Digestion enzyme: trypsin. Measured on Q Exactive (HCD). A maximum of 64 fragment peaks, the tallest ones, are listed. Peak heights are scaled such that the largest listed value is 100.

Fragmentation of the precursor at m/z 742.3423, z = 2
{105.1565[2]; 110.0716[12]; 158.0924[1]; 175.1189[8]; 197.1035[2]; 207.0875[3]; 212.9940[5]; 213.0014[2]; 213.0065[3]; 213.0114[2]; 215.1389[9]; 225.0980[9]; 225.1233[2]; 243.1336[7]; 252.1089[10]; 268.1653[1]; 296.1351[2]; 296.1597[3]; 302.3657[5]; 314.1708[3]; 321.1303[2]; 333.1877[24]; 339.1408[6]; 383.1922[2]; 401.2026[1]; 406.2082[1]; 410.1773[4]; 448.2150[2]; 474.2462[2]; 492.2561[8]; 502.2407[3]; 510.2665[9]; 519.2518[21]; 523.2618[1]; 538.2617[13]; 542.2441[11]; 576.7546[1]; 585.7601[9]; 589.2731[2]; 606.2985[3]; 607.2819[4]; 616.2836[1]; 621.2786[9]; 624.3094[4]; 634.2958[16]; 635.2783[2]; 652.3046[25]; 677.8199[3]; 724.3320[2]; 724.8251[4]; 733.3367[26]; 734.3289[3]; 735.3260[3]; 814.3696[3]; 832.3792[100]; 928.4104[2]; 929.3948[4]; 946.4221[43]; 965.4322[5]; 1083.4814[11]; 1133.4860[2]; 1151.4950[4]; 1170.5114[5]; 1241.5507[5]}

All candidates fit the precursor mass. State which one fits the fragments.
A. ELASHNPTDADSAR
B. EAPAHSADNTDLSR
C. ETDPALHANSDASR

A - ELASHNPTDADSAR. Matched b and y ions per candidate: 21 for A, 2 for B and 5 for C.

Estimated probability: 99%
Assigned peaks: immonium H at 110.0716, y1-NH3 at 158.0924, y1 at 175.1189, int SH-CO at 197.1035, int SH-H2O at 207.0875, a2 at 215.1389, int SH at 225.0980, b2-H2O at 225.1233, b2 at 243.1336, int HN at 252.1089, int ASH at 296.1351, b3-H2O at 296.1597, b3 at 314.1708, int SHN-H2O at 321.1303, y3 at 333.1877, int SHN at 339.1408, b4-H2O at 383.1922, b4 at 401.2026, int ASHN at 410.1773, y4 at 448.2150, a5 at 510.2665, y5 at 519.2518, b5 at 538.2617, y10^2 at 542.2441, y11-H2O^2 at 576.7546, y11^2 at 585.7601, y12^2 at 621.2786, a6 at 624.3094, b6-H2O at 634.2958, b6-NH3 at 635.2783, b6 at 652.3046, y13^2 at 677.8199, precursor-H2O^2 at 733.3367, y7 at 735.3260, y8-H2O at 814.3696, y8 at 832.3792, y9-H2O at 928.4104, y9-NH3 at 929.3948, y9 at 946.4221, b9 at 965.4322, y10 at 1083.4814, b11-H2O at 1133.4860, b11 at 1151.4950, y11 at 1170.5114, y12 at 1241.5507